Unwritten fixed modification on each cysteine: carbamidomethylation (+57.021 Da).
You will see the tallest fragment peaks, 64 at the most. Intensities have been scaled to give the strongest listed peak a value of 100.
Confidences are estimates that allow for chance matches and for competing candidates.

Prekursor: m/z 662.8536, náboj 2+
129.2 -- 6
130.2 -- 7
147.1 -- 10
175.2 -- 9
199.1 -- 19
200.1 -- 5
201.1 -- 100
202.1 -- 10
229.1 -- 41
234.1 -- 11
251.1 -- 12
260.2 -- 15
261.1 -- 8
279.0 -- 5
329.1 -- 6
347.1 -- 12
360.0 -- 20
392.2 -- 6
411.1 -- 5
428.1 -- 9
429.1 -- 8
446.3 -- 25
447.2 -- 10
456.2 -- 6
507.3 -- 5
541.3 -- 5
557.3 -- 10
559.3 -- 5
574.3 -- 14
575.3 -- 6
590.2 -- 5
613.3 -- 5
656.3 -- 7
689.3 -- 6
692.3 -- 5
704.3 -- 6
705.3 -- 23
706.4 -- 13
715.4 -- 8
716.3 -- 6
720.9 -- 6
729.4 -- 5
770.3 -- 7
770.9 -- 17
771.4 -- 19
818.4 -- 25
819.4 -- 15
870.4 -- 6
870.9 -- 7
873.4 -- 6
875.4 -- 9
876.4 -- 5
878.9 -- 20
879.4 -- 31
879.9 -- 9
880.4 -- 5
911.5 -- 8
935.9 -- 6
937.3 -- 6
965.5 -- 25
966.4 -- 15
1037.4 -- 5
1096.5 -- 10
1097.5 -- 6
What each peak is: 147.1 [y_1], 201.1 [a_2], 229.1 [b_2], 260.2 [y_2], 360.0 [b_3], 446.3 [y_4], 447.2 [y_4 M+1], 507.3 [b_4], 557.3 [y_5-NH3], 574.3 [y_5], 575.3 [y_5 M+1], 705.3 [y_6], 706.4 [y_6 M+1], 818.4 [y_7], 819.4 [y_7 M+1], 879.4 [b_7], 965.5 [y_8], 966.4 [b_8], 1096.5 [y_9], 1097.5 [y_9 M+1]
Peptide: DLMFLMQSVIK
Confidence: 0.99
Chemical formula: C60H101N13O16S2; Calculated mass: 1323.6931 Da; Precursor error: -0.3 ppm; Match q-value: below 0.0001; From protein: Uncharacterized protein (Tery_3997, Q10XK4); Position in protein: 338-348; Observed mass: 1323.693 Da; Order taken from the database: D1-L2

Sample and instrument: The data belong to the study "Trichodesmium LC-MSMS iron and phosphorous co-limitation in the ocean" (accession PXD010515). Sample from Trichodesmium erythraeum IMS101. Sample conditions: strain: IMS101. Proteins were subjected to digestion with trypsin. The experiment used Orbitrap Fusion as its mass spectrometer. Fragment tolerance: 0.5 m/z.